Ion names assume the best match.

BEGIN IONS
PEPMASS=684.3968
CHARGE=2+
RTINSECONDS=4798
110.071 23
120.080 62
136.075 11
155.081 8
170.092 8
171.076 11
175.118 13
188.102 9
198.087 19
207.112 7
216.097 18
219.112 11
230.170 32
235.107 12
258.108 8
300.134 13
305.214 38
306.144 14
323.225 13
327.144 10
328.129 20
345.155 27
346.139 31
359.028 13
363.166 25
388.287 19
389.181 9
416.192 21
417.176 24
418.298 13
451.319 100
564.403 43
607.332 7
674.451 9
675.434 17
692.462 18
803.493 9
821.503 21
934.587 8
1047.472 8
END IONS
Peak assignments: y1 at 451.319; y2 at 564.403; y3 at 692.462; y4 at 821.503; y5 at 934.587; b2 at 216.097; b3 at 363.166; y3-H2O at 674.451; y3-NH3 at 675.434; y4-H2O at 803.493; b2-H2O at 198.087; b3-H2O at 345.155; b3-NH3 at 346.139; b4-H2O at 416.192; b4-NH3 at 417.176; a2 at 188.102; SF-CO internal at 207.112; FA internal at 219.112; SF internal at 235.107; EQ internal at 258.108; SFA internal at 306.144; immonium F at 120.080; whole tag at 305.214
Peptide call: QSFALEQLK[TMTpro]
Chance of being right: 0.99
Competing matches: none in contention
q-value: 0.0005; Organism: Mus musculus; Neutral mass: 1366.779 Da; Stretches of unproven order: Q1-S2

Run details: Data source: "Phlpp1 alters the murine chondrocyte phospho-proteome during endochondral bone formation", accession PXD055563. Material from Mus musculus was analysed. Recorded for this sample: material: chondrocytes; extract: total protein (unenriched); fraction: 12. The protease used was trypsin. Acquired on Orbitrap Fusion Lumos.